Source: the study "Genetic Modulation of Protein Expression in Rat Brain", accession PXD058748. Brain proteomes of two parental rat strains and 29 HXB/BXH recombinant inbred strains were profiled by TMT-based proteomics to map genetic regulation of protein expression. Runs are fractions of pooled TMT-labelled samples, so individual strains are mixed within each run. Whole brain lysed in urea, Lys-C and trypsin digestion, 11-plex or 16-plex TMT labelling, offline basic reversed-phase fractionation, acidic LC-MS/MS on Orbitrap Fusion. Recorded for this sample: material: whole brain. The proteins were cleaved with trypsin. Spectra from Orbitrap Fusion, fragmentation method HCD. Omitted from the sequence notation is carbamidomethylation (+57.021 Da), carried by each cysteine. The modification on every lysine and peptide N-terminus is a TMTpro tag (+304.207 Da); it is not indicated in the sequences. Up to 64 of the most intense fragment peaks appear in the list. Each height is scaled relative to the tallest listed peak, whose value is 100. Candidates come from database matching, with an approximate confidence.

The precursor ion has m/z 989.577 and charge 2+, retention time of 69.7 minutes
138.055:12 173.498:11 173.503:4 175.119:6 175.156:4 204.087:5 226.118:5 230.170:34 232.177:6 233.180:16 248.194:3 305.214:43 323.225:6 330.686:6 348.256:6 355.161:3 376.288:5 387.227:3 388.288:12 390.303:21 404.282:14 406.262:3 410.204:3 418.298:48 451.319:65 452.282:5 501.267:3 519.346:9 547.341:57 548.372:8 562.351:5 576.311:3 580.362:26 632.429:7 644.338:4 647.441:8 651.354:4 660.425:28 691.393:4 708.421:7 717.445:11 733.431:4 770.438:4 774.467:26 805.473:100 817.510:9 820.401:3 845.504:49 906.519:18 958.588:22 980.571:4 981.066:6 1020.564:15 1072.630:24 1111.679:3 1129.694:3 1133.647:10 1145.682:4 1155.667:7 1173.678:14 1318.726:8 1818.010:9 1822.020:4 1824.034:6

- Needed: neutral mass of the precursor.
  The calculation (m/z − 1.00728) × 2 returns 1977.139 Da.

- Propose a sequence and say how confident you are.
  1. LELGGALNTPQEK | 0.99

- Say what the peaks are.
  {"805.473": "y4", "451.319": "y1", "547.341": "b2", "845.504": "b6", "418.298": "b1", "305.214": "cleaved tag", "660.425": "b3", "774.467": "b5", "580.362": "y2", "1072.630": "b8", "958.588": "b7", "390.303": "a1", "906.519": "y5", "1020.564": "y6", "1173.678": "b9", "717.445": "b4", "1133.647": "y7", "817.510": "a6", "519.346": "a2", "1318.726": "y10", "708.421": "y3", "632.429": "a3", "1155.667": "b9-H2O", "981.066": "prec-NH3²⁺", "226.118": "PQ internal", "562.351": "y2-H2O", "1145.682": "a9", "651.354": "y10-NH3²⁺", "691.393": "y3-NH3", "980.571": "prec-H2O²⁺", "355.161": "PQE internal"}

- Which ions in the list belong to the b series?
  b1, b2, b3, b4, b5, b6, b7, b8 and b9.